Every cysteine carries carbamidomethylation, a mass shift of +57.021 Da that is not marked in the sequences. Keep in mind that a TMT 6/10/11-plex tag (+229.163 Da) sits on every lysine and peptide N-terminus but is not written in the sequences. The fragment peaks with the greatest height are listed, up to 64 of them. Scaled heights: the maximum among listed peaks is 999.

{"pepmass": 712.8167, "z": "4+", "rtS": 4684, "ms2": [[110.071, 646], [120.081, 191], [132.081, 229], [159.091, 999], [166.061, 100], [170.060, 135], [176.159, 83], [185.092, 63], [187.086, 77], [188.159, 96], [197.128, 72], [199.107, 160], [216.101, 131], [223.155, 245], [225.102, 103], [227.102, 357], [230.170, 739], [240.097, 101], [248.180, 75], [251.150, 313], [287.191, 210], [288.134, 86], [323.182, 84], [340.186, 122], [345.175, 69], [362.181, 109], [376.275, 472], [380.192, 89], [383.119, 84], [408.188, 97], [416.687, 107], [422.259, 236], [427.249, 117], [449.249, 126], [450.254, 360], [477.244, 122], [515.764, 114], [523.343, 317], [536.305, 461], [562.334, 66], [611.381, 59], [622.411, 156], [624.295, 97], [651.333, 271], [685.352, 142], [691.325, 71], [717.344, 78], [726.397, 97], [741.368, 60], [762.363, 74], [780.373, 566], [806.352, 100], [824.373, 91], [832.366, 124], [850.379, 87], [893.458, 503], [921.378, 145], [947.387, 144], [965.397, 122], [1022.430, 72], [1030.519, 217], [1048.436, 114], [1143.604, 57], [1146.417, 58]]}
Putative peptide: GYTS(+79.97)DDDTWEPEIHLEDCK, low, 60%; else GYT(+79.97)SDDDTWEPEIHLEDCK, low, 40%
Source protein: M-phase phosphoprotein 8 (MPHOSPH8, Q99549); Observed mass: 2847.238 Da
What each peak is, taking the likeliest candidate: {"y_1": 376.275, "y_2": 536.305, "y_3": 651.333, "y_4": 780.373, "y_5": 893.458, "y_6": 1030.519, "y_6^2": 515.764, "y_7": 1143.604, "y_9^2": 685.352, "b_1": 287.191, "b_2": 450.254, "y_4-H2O": 762.363, "b_6-H3PO4": 850.379, "b_7-H3PO4": 965.397, "b_8-H2O": 1146.417, "a_2": 422.259, "int. EP-CO": 199.107, "int. IH-CO": 223.155, "int. EP": 227.102, "int. IH": 251.150, "int. TW": 288.134, "int. PEI": 340.186, "int. EIH-H2O": 362.181, "int. EIH": 380.192, "int. PEIH": 477.244, "immonium H": 110.071, "immonium W": 159.091, "tag ion": 230.170}

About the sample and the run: The analysed material came from Homo sapiens. Experimental condition: strain: KKU-100; material: biliary tract cancer cells; extract: IMAC phosphopeptide enrichment. Digestion: trypsin. The instrument was Q Exactive.